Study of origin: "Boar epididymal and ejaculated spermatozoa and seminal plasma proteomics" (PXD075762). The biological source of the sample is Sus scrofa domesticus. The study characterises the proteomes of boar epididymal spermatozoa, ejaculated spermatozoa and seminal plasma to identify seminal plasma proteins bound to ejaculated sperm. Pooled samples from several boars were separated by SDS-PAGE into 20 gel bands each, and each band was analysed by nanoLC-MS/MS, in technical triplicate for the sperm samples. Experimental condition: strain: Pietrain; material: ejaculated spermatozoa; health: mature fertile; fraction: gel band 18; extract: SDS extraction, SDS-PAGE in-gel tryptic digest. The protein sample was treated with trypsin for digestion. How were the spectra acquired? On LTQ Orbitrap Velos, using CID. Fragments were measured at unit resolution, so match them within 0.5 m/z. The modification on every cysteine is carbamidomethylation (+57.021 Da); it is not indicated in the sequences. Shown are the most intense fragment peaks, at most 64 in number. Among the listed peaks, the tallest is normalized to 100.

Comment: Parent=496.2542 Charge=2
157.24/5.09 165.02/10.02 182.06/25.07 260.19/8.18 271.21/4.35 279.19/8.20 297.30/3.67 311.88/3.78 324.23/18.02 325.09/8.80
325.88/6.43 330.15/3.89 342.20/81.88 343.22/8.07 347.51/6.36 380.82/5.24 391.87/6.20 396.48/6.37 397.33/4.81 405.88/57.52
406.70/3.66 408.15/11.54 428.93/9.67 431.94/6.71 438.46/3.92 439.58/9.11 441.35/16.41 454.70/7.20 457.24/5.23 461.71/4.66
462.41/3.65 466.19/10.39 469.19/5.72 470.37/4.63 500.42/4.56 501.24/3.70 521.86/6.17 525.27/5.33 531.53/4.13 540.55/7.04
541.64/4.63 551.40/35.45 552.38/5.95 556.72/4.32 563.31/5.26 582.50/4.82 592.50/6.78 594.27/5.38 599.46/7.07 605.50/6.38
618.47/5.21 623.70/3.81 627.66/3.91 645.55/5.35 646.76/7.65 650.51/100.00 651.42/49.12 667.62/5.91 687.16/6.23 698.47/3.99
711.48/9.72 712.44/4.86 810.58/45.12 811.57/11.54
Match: RPPTVVCY (98%)
Modifications: only the fixed ones
Formula: C44H70N12O12S
Explained intensity: 58%
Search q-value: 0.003
Order taken from the database: R1-V5
Marked peaks:
157.24/5.09(?) 165.02/10.02(?) 182.06/25.07(y_1) 260.19/8.18(?) 271.21/4.35(?) 279.19/8.20(?) 297.30/3.67(?) 311.88/3.78(?) 324.23/18.02(y_2-H2O) 325.09/8.80(?)
325.88/6.43(?) 330.15/3.89(?) 342.20/81.88(y_2) 343.22/8.07(?) 347.51/6.36(?) 380.82/5.24(?) 391.87/6.20(?) 396.48/6.37(?) 397.33/4.81(?) 405.88/57.52(b_7²⁺)
406.70/3.66(?) 408.15/11.54(?) 428.93/9.67(?) 431.94/6.71(?) 438.46/3.92(?) 439.58/9.11(?) 441.35/16.41(y_3) 454.70/7.20(?) 457.24/5.23(?) 461.71/4.66(?)
462.41/3.65(?) 466.19/10.39(?) 469.19/5.72(?) 470.37/4.63(?) 500.42/4.56(?) 501.24/3.70(?) 521.86/6.17(?) 525.27/5.33(?) 531.53/4.13(?) 540.55/7.04(?)
541.64/4.63(?) 551.40/35.45(b_5) 552.38/5.95(b_5 13C) 556.72/4.32(?) 563.31/5.26(?) 582.50/4.82(?) 592.50/6.78(?) 594.27/5.38(?) 599.46/7.07(?) 605.50/6.38(?)
618.47/5.21(?) 623.70/3.81(?) 627.66/3.91(?) 645.55/5.35(?) 646.76/7.65(?) 650.51/100.00(b_6) 651.42/49.12(b_6 13C) 667.62/5.91(?) 687.16/6.23(?) 698.47/3.99(?)
711.48/9.72(?) 712.44/4.86(?) 810.58/45.12(b_7) 811.57/11.54(b_7 13C)